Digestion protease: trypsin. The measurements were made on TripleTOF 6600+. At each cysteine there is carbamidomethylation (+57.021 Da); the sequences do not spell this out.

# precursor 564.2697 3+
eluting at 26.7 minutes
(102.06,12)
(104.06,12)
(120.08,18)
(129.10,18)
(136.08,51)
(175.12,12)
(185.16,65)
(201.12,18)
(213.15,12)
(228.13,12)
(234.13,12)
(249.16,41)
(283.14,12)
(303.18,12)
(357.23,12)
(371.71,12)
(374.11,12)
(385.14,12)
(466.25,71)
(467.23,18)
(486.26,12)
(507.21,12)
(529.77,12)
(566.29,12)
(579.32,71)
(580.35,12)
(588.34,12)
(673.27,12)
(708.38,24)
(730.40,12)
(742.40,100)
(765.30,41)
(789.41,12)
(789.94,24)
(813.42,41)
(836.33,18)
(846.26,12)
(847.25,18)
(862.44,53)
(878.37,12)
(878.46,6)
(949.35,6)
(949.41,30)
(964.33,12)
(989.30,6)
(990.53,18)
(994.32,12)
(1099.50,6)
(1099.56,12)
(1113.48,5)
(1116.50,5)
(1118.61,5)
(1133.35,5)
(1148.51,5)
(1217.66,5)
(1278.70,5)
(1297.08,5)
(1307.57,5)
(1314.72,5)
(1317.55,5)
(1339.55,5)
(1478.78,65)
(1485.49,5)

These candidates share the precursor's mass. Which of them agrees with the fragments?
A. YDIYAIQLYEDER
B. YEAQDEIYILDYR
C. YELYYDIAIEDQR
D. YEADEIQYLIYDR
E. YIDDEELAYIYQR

It's E: YIDDEELAYIYQR. b and y ion matches: 1 for A, 2 for B, 2 for C, 2 for D and 10 for E.

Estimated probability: 99%
Peak annotations: 102.06: imm(E), 136.08: imm(Y), 175.12: y1, 249.16: a2, 303.18: y2, 466.25: y3, 507.21: b4, 579.32: y4, 742.40: y5, 765.30: b6, 813.42: y6, 878.37: b7, 949.41: b8